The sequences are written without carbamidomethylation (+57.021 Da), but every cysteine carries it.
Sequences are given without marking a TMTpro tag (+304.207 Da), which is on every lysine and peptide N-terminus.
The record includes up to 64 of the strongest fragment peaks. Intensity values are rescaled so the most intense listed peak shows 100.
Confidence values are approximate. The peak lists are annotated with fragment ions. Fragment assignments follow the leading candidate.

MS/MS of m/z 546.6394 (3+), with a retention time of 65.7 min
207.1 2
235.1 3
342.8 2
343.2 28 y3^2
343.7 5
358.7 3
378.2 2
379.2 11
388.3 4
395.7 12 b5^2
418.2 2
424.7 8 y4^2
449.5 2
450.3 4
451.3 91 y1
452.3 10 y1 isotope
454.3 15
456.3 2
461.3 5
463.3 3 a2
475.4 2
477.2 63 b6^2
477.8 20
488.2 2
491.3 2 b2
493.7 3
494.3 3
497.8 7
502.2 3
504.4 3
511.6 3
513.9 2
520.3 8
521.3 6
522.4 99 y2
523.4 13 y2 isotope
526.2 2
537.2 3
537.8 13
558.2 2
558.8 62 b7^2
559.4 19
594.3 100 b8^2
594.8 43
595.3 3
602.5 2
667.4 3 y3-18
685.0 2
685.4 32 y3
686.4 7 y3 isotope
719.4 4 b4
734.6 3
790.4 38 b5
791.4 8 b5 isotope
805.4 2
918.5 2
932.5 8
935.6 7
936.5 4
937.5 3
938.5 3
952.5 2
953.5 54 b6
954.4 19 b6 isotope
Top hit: EGLDAYYAK - very high
Formula: C63[13C]14H118N12[15N]4O22; Intensity explained: 73%; Backbone bonds with an ion: 6 of 8; Organism: Streptomyces formicae

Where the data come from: Species of origin: Streptomyces formicae. Sample details: material: whole-cell biomass; medium: SFM agar; time: 5 days growth. The proteins had been digested by trypsin. Which instrument and fragmentation? Orbitrap Eclipse and CID. Expect fragment mass errors of up to 0.5 m/z.